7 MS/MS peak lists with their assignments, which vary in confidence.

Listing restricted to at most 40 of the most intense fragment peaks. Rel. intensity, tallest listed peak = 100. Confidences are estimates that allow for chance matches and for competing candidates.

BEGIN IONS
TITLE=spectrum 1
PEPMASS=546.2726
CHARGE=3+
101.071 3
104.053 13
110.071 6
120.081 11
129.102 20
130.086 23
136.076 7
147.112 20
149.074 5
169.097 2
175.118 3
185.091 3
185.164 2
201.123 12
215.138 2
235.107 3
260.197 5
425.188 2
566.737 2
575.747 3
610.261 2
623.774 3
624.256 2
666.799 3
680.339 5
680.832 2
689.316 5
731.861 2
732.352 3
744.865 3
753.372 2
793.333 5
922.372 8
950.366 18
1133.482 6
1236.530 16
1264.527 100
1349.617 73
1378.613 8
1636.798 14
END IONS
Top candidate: MQQLNPAEISNLIK + a calcium ion in place of two protons (+37.947 Da) (site open)
Match confidence: uncertain
Peaks accounted for: 147.112: y1 +K, 260.197: y2 +I, 753.372: y13++, 950.366: b8, 1264.527: b11 +ISN, 129.102: y1-H2O, 130.086: y1-NH3, 680.339: y12-H2O++, 680.832: y12-NH3++, 744.865: y13-NH3++, 922.372: a8, 1236.530: a11, 1636.798: prec, 169.097: internal PA, 201.123: internal IS, 101.071: imm Q, 104.053: imm M

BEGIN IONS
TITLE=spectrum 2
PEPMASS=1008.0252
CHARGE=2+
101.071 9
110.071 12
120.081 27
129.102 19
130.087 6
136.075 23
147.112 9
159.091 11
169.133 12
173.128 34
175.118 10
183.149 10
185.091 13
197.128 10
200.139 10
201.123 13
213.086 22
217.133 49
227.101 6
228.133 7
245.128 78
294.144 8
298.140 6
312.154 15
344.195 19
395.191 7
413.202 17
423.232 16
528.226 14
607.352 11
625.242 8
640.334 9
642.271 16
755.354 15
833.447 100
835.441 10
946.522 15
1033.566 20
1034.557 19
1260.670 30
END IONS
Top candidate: DPVTN[Deamidated]NINLSIPEAITFR
Match confidence: probable
Not ruled out: DPVTNN[Deamidated]INLSIPEAITFR - outside chance
The peaks do not settle the modification site.
Calculated monoisotopic mass: 2014.0371 Da; Residues the ladder does not order: D1-P2, N8-L9, P12-E13, A14-I15, T16-F17
Peaks accounted for for the leading candidate: 175.118: y1 +R, 423.232: y3 +TF, 607.352: y5 +AI, 833.447: y7 +PE, 946.522: y8 +I, 1033.566: y9 +S, 213.086: b2 +DP, 312.154: b3 +V, 413.202: b4 +T, 528.226: b5 +N[Deamidated], 642.271: b6 +N, 755.354: b7 +I, 294.144: b3-H2O, 395.191: b4-H2O, 625.242: b6-NH3, 185.091: a2, 169.133: internal PV-CO, 173.128: internal VT-CO, 197.128: internal PV, 200.139: internal NI-CO, 201.123: internal VT, 227.101: internal PE, 228.133: internal NI, 298.140: internal PEA, 120.081: imm F

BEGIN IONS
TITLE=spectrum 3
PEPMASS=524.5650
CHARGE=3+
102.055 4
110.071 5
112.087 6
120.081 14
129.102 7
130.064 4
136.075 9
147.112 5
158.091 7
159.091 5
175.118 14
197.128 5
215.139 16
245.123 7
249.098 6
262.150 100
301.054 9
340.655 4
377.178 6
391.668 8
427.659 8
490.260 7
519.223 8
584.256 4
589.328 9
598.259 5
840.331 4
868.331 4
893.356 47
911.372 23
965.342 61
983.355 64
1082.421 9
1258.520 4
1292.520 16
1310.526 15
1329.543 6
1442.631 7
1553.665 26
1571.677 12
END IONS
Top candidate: ELAGWIC[Carbamidomethyl]DVLDSR + a calcium ion in place of two protons (+37.947 Da) (site open)
Match confidence: probable
Peaks accounted for: 175.118: y1 +R, 262.150: y2 +S, 377.178: y3 +D, 490.260: y4 +L, 589.328: y5 +V, 1258.520: y10, 1329.543: y11 +A, 1442.631: y12 +L, 983.355: b8, 1082.421: b9 +V, 1310.526: b11 +LD, 158.091: y1-NH3, 245.123: y2-NH3, 965.342: b8-H2O, 1292.520: b11-H2O, 102.055: a1, 215.139: a2, 1571.677: prec, 112.087: imm R-NH3, 159.091: imm W

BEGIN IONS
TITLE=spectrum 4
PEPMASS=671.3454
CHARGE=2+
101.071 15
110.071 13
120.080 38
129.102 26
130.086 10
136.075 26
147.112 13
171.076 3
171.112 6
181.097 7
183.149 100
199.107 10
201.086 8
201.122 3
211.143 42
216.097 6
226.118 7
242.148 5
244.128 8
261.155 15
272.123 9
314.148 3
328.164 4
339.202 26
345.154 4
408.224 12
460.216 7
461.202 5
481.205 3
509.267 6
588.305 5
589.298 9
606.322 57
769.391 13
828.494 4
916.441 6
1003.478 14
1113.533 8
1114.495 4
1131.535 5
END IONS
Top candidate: PLQSFYPTFNK
Match confidence: secure
Calculated monoisotopic mass: 1340.6765 Da; Residues the ladder does not order: P1-L2
Peaks accounted for: 147.112: y1 +K, 261.155: y2 +N, 408.224: y3 +F, 509.267: y4 +T, 606.322: y5 +P, 769.391: y6 +Y, 916.441: y7 +F, 1003.478: y8 +S, 1131.535: y9 +Q, 211.143: b2 +PL, 339.202: b3 +Q, 129.102: y1-H2O, 130.086: y1-NH3, 244.128: y2-NH3, 588.305: y5-H2O, 589.298: y5-NH3, 1113.533: y9-H2O, 183.149: a2, 171.112: internal PT-CO, 181.097: internal PT-H2O, 199.107: internal PT, 216.097: internal QS, 242.148: internal LQ, 460.216: internal PTFN, 101.071: imm Q, 120.080: imm F, 136.075: imm Y

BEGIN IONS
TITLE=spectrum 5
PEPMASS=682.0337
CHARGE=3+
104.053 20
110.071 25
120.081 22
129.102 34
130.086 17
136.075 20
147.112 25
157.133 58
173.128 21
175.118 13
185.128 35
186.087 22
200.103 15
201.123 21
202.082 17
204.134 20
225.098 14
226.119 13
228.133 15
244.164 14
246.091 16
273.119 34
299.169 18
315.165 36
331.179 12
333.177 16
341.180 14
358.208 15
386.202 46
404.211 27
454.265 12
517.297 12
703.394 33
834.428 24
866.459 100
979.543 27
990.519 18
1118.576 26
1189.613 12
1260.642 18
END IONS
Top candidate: ALMGGLLGAAAGAGVSK[Carbamidomethyl]ATGGEK
Match confidence: outside chance
Peaks accounted for: 147.112: y1 +K, 333.177: y3 +GE, 834.428: y8, 990.519: y10 +GV, 1118.576: y12 +GA, 1189.613: y13 +A, 1260.642: y14 +A, 185.128: b2 +AL, 129.102: y1-H2O, 130.086: y1-NH3, 315.165: y3-H2O, 157.133: a2, 186.087: internal GAG, 200.103: internal GAA, 228.133: internal GGL, 246.091: internal MGG, 358.208: internal K[Carbamidomethyl]AT, 104.053: imm M

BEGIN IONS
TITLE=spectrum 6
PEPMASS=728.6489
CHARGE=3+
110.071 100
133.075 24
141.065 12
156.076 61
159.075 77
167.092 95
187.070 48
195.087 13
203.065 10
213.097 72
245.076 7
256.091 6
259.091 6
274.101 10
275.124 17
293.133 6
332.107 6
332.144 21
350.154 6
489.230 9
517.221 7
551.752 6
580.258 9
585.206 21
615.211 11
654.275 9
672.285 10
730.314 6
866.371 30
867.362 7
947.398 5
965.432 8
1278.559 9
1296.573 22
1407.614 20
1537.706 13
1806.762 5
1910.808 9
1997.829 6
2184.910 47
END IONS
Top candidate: DASDEELQHGHVH[Carbamidomethyl]GAGGHHH
Match confidence: outside chance
Not ruled out: DASDEELQHGHVHGAGGHHH[Carbamidomethyl] - outside chance; DASDEELQHGHVHGAGGHH[Carbamidomethyl]H - outside chance; DASDEELQHGHVHGAGGH[Carbamidomethyl]HH - outside chance
The peaks do not settle the modification site.
Peaks accounted for for the leading candidate: 156.076: y1 +H, 293.133: y2 +H, 672.285: y7, 866.371: y8 +H[Carbamidomethyl], 965.432: y9 +V, 551.752: y10++ +H, 580.258: y11++ +G, 1296.573: y12 +H, 1537.706: y14 +LQ, 1910.808: y17 +DEE, 187.070: b2 +DA, 274.101: b3 +S, 275.124: y2-H2O, 1407.614: y13-NH3, 947.398: y17-NH3++, 256.091: b3-H2O, 159.075: a2, 167.092: internal HG-CO, 195.087: internal HG, 203.065: internal SD, 245.076: internal DE, 259.091: internal EE, 332.107: internal SDE, 332.144: internal HGH, 110.071: imm H

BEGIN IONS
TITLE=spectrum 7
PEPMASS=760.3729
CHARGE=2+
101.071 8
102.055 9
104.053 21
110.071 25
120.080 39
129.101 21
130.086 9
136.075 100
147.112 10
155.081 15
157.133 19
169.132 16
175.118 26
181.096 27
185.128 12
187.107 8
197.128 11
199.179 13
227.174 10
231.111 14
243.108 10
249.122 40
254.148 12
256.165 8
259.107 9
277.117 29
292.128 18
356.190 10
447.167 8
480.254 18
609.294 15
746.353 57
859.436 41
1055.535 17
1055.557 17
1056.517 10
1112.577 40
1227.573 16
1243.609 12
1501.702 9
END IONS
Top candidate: no peptide assigned

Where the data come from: Enzyme used for proteolysis: trypsin. Data were collected on Q Exactive. The peak lists were processed by MaxQuant, which moves fragments of known charge to their 1+ m/z.